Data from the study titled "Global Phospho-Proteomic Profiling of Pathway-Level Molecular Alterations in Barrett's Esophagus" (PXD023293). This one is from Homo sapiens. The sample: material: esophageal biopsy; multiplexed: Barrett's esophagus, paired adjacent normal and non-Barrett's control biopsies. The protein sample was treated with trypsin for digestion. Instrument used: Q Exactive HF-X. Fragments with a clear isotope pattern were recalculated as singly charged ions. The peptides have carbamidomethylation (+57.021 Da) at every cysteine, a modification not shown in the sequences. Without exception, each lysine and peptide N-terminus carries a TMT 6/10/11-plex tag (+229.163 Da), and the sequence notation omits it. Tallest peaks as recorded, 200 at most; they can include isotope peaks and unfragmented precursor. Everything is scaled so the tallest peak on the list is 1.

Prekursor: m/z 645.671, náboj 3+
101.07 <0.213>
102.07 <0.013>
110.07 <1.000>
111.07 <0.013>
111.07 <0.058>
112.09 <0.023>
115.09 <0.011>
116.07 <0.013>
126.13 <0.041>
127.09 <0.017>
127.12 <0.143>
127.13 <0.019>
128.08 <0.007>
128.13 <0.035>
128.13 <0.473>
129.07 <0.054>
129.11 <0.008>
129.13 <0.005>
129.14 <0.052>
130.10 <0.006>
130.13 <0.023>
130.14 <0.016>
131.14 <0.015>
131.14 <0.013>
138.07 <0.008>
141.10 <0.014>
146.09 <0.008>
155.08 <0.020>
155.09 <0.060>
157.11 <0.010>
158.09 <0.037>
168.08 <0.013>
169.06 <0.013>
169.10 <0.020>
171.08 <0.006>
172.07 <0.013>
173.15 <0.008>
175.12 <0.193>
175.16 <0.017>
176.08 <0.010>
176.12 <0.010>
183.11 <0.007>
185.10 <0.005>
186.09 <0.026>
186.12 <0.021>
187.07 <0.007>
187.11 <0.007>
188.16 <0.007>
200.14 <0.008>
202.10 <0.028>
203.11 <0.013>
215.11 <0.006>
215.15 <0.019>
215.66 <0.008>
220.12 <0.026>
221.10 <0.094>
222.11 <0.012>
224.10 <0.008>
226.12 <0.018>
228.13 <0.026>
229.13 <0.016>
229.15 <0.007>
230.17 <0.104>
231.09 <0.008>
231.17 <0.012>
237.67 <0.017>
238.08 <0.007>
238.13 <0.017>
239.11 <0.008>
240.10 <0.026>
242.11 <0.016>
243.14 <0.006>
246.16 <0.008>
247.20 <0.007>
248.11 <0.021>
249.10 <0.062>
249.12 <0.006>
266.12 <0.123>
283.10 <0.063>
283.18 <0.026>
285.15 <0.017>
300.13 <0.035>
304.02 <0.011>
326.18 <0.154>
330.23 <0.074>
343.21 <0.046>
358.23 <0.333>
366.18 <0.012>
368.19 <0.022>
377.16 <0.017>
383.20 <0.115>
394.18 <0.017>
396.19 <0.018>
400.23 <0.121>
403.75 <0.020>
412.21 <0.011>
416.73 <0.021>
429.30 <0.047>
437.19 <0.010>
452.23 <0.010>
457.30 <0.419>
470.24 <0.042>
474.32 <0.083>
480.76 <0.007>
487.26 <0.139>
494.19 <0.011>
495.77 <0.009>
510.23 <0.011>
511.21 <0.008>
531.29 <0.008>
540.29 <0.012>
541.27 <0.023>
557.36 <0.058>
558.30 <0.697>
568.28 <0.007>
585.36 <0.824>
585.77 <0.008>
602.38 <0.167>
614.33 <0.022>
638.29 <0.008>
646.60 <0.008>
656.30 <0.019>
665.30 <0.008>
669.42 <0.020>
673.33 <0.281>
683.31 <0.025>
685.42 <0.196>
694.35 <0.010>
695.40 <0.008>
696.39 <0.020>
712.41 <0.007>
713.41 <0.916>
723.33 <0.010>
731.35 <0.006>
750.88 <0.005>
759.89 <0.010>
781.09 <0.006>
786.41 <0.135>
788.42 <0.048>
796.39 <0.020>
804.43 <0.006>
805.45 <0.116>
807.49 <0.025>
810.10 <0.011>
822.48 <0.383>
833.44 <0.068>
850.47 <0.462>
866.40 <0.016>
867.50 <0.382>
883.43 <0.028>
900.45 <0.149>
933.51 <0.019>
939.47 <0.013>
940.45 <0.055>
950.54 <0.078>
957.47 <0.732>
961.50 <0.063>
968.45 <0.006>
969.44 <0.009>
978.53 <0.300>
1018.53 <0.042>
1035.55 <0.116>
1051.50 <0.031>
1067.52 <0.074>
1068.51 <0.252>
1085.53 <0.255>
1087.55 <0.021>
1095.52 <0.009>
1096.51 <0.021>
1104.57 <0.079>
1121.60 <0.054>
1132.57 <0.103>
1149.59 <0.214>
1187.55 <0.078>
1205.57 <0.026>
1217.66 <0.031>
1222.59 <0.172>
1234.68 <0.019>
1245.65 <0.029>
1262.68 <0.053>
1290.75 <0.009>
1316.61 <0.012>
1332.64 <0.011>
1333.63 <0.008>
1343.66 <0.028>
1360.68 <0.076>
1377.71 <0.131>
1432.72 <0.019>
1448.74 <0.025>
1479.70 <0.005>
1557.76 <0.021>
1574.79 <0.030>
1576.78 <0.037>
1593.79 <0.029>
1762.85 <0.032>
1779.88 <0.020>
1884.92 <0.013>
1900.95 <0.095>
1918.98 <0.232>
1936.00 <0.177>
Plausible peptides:
#1 QVQQHQGNLDASGPAR | 0.99
Modified residues: only the fixed ones
Elemental formula: C77[13C]4H132N27[15N]O27
Monoisotopic mass: 1933.9921 Da
Intensity explained: 79%
Bond coverage: 15 of 15
Protein: Cytochrome P450 2S1 (CYP2S1, Q96SQ9)
Species: Homo sapiens
Measured neutral mass: 1933.991 Da
Residues the ladder does not order: none
Peak assignments: 101.07 (imm(Q)) | 102.07 (imm(Q) iso1) | 110.07 (imm(H)) | 111.07 (imm(H) iso1) | 112.09 (imm(R-17)) | 126.13 (tag reporter) | 127.09 (internal GP-28) | 127.12 (tag reporter) | 127.13 (tag reporter) | 128.13 (tag reporter) | 128.13 (tag reporter) | 129.11 (imm(R)) | 129.13 (tag reporter) | 129.14 (tag reporter) | 130.13 (tag reporter) | 130.14 (tag reporter) | 131.14 (tag reporter) | 131.14 (tag reporter) | 141.10 (internal PA-28) | 155.08 (internal GP) | 157.11 (y(1)-18) | 158.09 (y(1)-17) | 169.10 (internal PA) | 172.07 (internal GN) | 175.12 (y(1)) | 176.12 (y(1) iso1) | 186.09 (internal QG) | 187.07 (internal DA) | 200.14 (internal VQ-28) | 224.10 (internal SGP-18) | 226.12 (internal GPA) | 228.13 (internal VQ) | 229.13 (y(2)-17) | 230.17 (whole tag) | 231.17 (whole tag iso1) | 238.13 (internal QH-28) | 242.11 (internal SGP) | 246.16 (y(2)) | 266.12 (internal QH) | 300.13 (internal QGN) | 326.18 (y(3)-17) | 330.23 (a(1)) | 343.21 (y(3)) | 358.23 (b(1)) | 383.20 (y(4)-17) | 394.18 (internal QQH) | 400.23 (y(4)) | 416.73 (b(5)-18(2+)) | 429.30 (a(2)) | 437.19 (internal HQGN) | 457.30 (b(2)) | 470.24 (y(5)-17) | 480.76 (b(6)-18(2+)) | 487.26 (y(5)) | 540.29 (y(6)-18) | 541.27 (y(6)-17) | 557.36 (a(3)) | 558.30 (y(6)) | 585.36 (b(3)) | 656.30 (y(7)-17) | 673.33 (y(7)) | 685.42 (a(4)) | 695.40 (b(4)-18) | 696.39 (b(4)-17) | 713.41 (b(4)) | 786.41 (y(8)) | 822.48 (a(5)) | 833.44 (b(5)-17) | 850.47 (b(5)) | 883.43 (y(9)-17) | 900.45 (y(9)) | 939.47 (y(10)-18) | 940.45 (y(10)-17) | 950.54 (a(6)) | 957.47 (y(10)) | 961.50 (b(6)-17) | 978.53 (b(6)) | 1018.53 (b(7)-17) | 1035.55 (b(7)) | 1067.52 (y(11)-18) | 1068.51 (y(11)-17) | 1085.53 (y(11)) | 1121.60 (a(8)) | 1132.57 (b(8)-17) | 1149.59 (b(8)) | 1205.57 (y(12)-17) | 1222.59 (y(12)) | 1234.68 (a(9)) | 1245.65 (b(9)-17) | 1262.68 (b(9)) | 1332.64 (y(13)-18) | 1360.68 (b(10)-17) | 1377.71 (b(10)) | 1448.74 (b(11)) | 1574.79 (b(13)-18)